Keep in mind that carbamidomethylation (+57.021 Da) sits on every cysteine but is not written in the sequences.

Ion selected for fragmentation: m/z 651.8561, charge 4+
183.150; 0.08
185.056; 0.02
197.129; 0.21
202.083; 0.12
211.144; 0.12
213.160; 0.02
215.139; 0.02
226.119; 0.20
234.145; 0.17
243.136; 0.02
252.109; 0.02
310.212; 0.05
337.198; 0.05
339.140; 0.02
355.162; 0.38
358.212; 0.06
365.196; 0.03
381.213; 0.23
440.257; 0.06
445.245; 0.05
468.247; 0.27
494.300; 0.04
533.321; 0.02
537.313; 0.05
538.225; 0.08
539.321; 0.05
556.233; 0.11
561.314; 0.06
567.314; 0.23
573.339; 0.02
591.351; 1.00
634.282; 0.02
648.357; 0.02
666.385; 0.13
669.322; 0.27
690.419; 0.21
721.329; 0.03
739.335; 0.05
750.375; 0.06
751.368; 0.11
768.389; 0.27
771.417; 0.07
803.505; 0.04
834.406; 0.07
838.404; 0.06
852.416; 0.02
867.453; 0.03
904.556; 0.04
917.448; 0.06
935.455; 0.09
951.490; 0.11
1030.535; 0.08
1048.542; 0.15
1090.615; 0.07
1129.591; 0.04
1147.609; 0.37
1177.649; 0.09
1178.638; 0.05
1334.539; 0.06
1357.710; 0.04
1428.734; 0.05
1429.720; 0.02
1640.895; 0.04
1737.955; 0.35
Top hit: SNPQELVVPVIGGHSGETIVPLFSK
Posterior probability: 99%
Share of listed intensity explained: 78% | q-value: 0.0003 | Precursor neutral mass: 2603.395 Da
Fragment matches: 234.145 y2 | 381.213 y3 | 494.300 y4 | 591.351 y5 | 690.419 y6 | 803.505 y7 | 904.556 y8 | 1090.615 y10 | 1177.649 y11 | 1428.734 y14 | 771.417 y15(2+) | 1640.895 y16 | 1737.955 y17 | 202.083 b2 | 556.233 b5 | 669.322 b6 | 768.389 b7 | 867.453 b8 | 573.339 y5-H2O | 337.198 y6-NH3(2+) | 185.056 b2-NH3 | 538.225 b5-H2O | 750.375 b7-H2O | 751.368 b7-NH3 | 183.150 PL-CO internal | 197.129 VP internal | 211.144 PL internal | 213.160 LV internal | 215.139 TI internal | 226.119 PQ internal | 243.136 EL internal | 252.109 GGH internal | 310.212 PVI internal | 339.140 GGHS internal | 355.162 PQE internal | 358.212 PLF internal | 365.196 IGGH internal | 445.245 PLFS internal | 468.247 PQEL internal | 561.314 PVIGGH internal | 567.314 PQELV internal | 666.385 PQELVV internal

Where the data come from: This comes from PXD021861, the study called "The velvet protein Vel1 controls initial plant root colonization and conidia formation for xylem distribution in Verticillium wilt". This one is from Verticillium dahliae JR2. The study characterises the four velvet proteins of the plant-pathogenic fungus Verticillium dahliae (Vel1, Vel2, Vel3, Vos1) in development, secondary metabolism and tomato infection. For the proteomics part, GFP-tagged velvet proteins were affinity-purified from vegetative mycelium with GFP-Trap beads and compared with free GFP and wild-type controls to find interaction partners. Recorded for this sample: strain: JR2; material: mycelium; medium: potato dextrose medium; time: 72 h growth; extract: GFP-Trap affinity pull-down. The protein sample was treated with trypsin for digestion. Acquisition instrument: Q Exactive HF. Multiply charged fragments may be listed at their singly charged m/z, since the data were charge-deconvoluted.